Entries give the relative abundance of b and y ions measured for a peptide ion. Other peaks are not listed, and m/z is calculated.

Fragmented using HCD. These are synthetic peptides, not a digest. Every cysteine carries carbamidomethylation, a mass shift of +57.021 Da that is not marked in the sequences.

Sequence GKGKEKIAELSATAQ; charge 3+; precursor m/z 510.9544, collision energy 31
(147.076,100) [y1]
(186.124,12) [b2]
(218.114,27) [y2]
(371.240,2) [b4]
(471.274,4) [b9^2]
(500.283,2) [b5]
(527.816,11) [b10^2]
(571.332,14) [b11^2]
(606.851,31) [b12^2]
(644.859,58) [y12^2]
(657.375,52) [b13^2]
(692.893,44) [b14^2]
(741.462,3) [b7]
(812.499,5) [b8]
(941.541,5) [b9]
(1054.625,5) [b10]

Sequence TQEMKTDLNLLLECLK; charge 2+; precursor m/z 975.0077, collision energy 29
(147.113,18) [y1]
(230.114,55) [b2]
(260.197,11) [y2]
(359.156,100) [b3]
(420.228,49) [y3]
(490.197,23) [b4]
(531.250,8) [b9^2]
(549.270,38) [y4]
(587.792,29) [b10^2]
(644.334,9) [b11^2]
(662.354,46) [y5]
(719.339,15) [b6]
(730.413,9) [y12^2]
(775.438,27) [y6]
(795.933,23) [y13^2]
(845.413,9) [b14^2]
(860.455,22) [y14^2]
(888.522,18) [y7]
(947.450,8) [b8]
(1002.565,24) [y8]
(1115.649,18) [y9]
(1174.577,15) [b10]
(1230.676,27) [y10]
(1287.661,11) [b11]
(1331.724,83) [y11]
(1459.819,27) [y12]
(1590.859,17) [y13]
(1719.902,10) [y14]

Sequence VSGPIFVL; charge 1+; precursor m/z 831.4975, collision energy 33
(187.108,4) [b2]
(231.170,4) [y2]
(244.129,7) [b3]
(341.182,21) [b4]
(378.239,10) [y3]
(454.266,50) [b5]
(588.376,17) [y5]
(601.334,100) [b6]
(645.397,9) [y6]
(700.403,31) [b7]
(732.429,2) [y7]

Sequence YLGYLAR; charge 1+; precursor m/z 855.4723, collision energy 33
(175.119,100) [y1]
(246.156,13) [y2]
(277.155,46) [b2]
(334.176,98) [b3]
(359.240,9) [y3]
(497.239,41) [b4]
(579.325,11) [y5]
(610.324,13) [b5]
(681.361,8) [b6]

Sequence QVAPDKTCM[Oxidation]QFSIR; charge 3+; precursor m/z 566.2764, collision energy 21
(228.134,19) [b2]
(299.171,8) [b3]
(375.235,6) [y3]
(399.202,3) [y6^2]
(479.218,2) [y7^2]
(522.303,7) [y4]
(524.234,2) [b9^2]
(593.789,5) [y9^2]
(650.362,4) [y5]
(651.302,9) [y10^2]
(699.829,100) [y11^2]
(735.347,89) [y12^2]
(784.882,5) [y13^2]
(797.397,3) [y6]

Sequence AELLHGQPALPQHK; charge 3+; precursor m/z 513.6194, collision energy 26
(147.113,9) [y1]
(201.087,21) [b2]
(255.145,16) [y4^2]
(284.172,9) [y2]
(311.687,3) [y5^2]
(314.171,9) [b3]
(375.201,8) [b7^2]
(395.732,32) [y7^2]
(412.230,3) [y3]
(423.727,21) [b8^2]
(459.246,31) [b9^2]
(488.272,3) [y9^2]
(509.283,100) [y4]
(556.802,21) [y10^2]
(564.314,8) [b5]
(613.344,18) [y11^2]
(621.336,4) [b6]
(622.367,23) [y5]
(669.886,43) [y12^2]
(693.404,10) [y6]
(734.407,14) [y13^2]
(749.394,40) [b7]
(790.457,23) [y7]
(917.484,27) [b9]
(975.537,3) [y9]
(1030.568,8) [b10]

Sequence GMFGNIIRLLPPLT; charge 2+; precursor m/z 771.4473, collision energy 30
(120.066,2) [y1]
(233.150,2) [y2]
(330.202,14) [y3]
(427.255,100) [y4]
(445.239,4) [b8^2]
(501.781,3) [b9^2]
(606.850,2) [b11^2]
(620.286,1) [b6]
(655.376,5) [b12^2]
(711.918,2) [b13^2]
(809.524,3) [y7]
(889.471,4) [b8]
(922.608,7) [y8]
(1002.555,9) [b9]
(1035.693,2) [y9]
(1115.639,64) [b10]
(1149.735,2) [y10]
(1206.757,3) [y11]